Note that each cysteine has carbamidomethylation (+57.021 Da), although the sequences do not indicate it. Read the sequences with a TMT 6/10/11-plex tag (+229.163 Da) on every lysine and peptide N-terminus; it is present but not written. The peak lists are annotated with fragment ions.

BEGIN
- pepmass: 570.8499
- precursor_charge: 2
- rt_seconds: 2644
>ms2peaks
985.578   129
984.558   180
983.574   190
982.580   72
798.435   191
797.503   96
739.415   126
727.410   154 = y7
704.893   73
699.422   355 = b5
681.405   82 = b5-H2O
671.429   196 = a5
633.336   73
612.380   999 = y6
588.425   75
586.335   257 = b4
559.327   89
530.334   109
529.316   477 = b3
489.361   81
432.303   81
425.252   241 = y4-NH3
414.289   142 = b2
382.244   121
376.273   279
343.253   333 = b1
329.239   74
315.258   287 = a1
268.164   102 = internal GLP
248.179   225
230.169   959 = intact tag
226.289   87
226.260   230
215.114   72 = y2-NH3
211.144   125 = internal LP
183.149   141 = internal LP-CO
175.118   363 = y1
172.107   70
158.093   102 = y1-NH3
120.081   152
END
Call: LAN[Deamidated]GLPLGR - almost certain
Modifications: deamidation on N3; Chemical formula: C48[13C]4H90N13[15N]O14; Mass error: -1.1 ppm; Bond coverage: 6 of 8; Protein: DNA-directed RNA polymerase III subunit RPC5 (POLR3E, Q9NVU0); Species: Homo sapiens; Neutral mass: 1139.685 Da

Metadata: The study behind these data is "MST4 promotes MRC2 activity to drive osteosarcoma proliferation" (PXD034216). Sample organism: Homo sapiens. Sample conditions: strain: SaOS-2; material: osteosarcoma cells; tmt mix: MST4 overexpression and empty vector control, three replicates each. enzyme=trypsin. Instrument: Orbitrap Fusion, HCD.